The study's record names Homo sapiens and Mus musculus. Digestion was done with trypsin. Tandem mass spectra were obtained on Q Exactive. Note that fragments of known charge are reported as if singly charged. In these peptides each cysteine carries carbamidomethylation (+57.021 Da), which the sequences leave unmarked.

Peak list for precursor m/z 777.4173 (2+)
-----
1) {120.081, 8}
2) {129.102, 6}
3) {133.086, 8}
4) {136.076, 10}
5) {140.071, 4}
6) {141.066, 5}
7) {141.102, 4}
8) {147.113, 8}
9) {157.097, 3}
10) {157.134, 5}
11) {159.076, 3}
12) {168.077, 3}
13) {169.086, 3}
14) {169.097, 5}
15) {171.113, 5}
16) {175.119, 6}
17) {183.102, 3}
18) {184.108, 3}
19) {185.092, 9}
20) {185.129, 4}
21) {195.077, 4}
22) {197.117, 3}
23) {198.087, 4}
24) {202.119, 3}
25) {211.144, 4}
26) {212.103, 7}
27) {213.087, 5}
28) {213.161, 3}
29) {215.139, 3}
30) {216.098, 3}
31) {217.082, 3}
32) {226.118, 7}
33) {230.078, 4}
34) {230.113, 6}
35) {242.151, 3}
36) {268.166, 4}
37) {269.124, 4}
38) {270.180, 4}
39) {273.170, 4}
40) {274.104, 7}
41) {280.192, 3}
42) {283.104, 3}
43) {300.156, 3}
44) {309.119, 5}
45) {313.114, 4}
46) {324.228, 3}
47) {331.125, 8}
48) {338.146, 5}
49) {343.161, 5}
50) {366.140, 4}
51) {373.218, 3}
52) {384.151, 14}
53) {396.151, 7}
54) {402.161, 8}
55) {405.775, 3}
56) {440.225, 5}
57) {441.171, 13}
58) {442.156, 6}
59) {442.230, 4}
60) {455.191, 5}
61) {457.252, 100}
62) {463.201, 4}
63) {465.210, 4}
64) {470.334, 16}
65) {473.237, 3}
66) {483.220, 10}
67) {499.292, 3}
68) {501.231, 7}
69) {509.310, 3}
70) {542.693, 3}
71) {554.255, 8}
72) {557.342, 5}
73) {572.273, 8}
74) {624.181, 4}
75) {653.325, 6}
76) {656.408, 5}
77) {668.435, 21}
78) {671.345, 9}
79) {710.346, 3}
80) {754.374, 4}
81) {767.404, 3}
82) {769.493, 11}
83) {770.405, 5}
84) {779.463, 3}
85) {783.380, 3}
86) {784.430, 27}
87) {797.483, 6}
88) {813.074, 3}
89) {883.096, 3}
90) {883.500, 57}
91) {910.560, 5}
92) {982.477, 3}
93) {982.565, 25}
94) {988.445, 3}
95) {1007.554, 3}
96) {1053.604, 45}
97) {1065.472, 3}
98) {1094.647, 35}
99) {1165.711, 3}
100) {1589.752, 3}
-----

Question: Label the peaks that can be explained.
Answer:
457.252,y4
883.500,b10
1053.604,y10
784.430,y7
982.565,b11
384.151,b5-H2O
483.220,b6-H2O
671.345,b8
185.092,int(DP-CO)
402.161,b5
572.273,b7
331.125,int(GTGD)
554.255,b7-H2O
226.118,int(PQ)
212.103,b3-H2O
274.104,int(TGD)
501.231,b6
653.325,b8-H2O
175.119,y1
230.113,b3
440.225,y4-NH3
343.161,int(GDVA)
171.113,int(VA)
770.405,b9
141.066,int(GT-H2O)
213.087,int(DP)
269.124,b4-H2O
270.180,int(VAV)
198.087,int(GTG-H2O)
159.076,int(GT)
473.237,a6
216.098,int(GTG)
213.161,int(VI)
767.404,y7-NH3
202.119,a3

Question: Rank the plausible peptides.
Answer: AGTGDVAVVIVDPQGR
Confidence: 99%
Other contenders: none found

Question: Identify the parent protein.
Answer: Filamin-C (FLNC, Q14315, Homo sapiens), residues 405 to 420 (shared; other genes: 1).

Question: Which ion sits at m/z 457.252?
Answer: The peak at m/z 457.252 comes from y4, that is, the last 4 residues (PQGR), charge 1+.